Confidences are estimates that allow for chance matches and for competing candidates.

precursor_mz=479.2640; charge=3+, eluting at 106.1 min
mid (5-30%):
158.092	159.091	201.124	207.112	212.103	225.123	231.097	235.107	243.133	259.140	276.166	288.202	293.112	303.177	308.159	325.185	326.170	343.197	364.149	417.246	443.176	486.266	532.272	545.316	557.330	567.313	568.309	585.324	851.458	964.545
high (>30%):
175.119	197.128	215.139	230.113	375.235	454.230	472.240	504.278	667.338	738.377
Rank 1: EITQLLAYEVTR
ID confidence: very strong
Runners-up: none found
Error: -1.2 ppm | Matched intensity: 84% | Residues whose order the peaks leave open: E1-I2, T3-Q4
Interpreted peaks:
  504.278 y4
  738.377 y6
  375.235 y3
  667.338 y5
  175.119 y1
  230.113 internal TQ
  215.139 a2
  454.230 b4-H2O
  472.240 b4
  343.197 internal ITQ
  326.170 b3-H2O
  276.166 y2
  243.133 b2
  207.112 internal AY-CO
  567.313 b5-H2O
  259.140 y2-NH3
  158.092 y1-NH3
  212.103 internal TQ-H2O
  201.124 internal VT
  486.266 y4-H2O
  851.458 y7
  585.324 b5
  235.107 internal AY
  293.112 internal YE
  325.185 internal ITQ-H2O
  225.123 b2-H2O
  964.545 y8
  364.149 internal AYE
  557.330 a5

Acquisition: The study's record names Alteromonas macleodii and Ruegeria pomeroyi DSS-3. Recorded for this sample: strain: DSS-3; material: cells; medium: acetate. Cleavage enzyme: trypsin. Measurements were performed with Orbitrap Fusion as the instrument.